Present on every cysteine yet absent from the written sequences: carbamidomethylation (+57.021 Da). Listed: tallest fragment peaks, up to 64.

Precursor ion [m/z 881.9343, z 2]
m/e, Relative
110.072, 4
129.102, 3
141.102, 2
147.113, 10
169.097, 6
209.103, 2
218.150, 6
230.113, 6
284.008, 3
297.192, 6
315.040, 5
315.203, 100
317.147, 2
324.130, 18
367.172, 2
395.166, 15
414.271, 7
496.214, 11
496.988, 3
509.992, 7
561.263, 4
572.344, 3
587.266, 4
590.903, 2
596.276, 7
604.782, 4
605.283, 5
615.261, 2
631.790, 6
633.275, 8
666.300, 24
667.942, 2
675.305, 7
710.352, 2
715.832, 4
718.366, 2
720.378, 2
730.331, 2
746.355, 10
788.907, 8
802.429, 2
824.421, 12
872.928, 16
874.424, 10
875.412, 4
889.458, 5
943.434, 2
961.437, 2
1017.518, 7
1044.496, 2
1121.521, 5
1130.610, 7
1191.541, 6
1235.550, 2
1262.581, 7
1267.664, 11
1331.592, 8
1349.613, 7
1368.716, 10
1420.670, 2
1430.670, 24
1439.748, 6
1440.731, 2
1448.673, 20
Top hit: DAHATHLQSTEASVPAK
Estimated confidence: probable, 90%
PTMs: none | Molecular formula: C74H119N23O27 | Calculated mass: 1761.8646 Da | Intensity explained: 89% | Cleavages seen: 15 of 16 | Observed mass: 1761.854 Da | Order taken from the database: T10-E11
Matched peaks:
mz,ion
315.203,y3
1430.670,b14-H2O
666.300,b13-H2O²⁺
1448.673,b14
324.130,b3
872.928,p-H2O²⁺
395.166,b4
824.421,y16²⁺
1267.664,y12
496.214,b5
746.355,b7
147.113,y1
874.424,b8
1368.716,y13
1331.592,b13-H2O
633.275,b6
788.907,y15²⁺
1017.518,y10
414.271,y4
675.305,b13²⁺
596.276,b11²⁺
1130.610,y11
1262.581,b12
1349.613,b13
297.192,y3-H2O
1439.748,y14
631.790,b12²⁺
218.150,y2
1191.541,b11
169.097,int. PA
889.458,y9
605.283,a6
715.832,b14-H2O²⁺
587.266,b11-H2O²⁺
110.072,immonium H
572.344,y6
129.102,y1-H2O
961.437,b9
718.366,a7
720.378,y14²⁺
1044.496,b10-H2O
943.434,b9-H2O
367.172,a4
615.261,b6-H2O
317.147,int. QST
209.103,int. AH
141.102,int. PA-CO
802.429,y8

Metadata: Sample from Homo sapiens. Cleavage enzyme: trypsin. Fragmentation was carried out by HCD.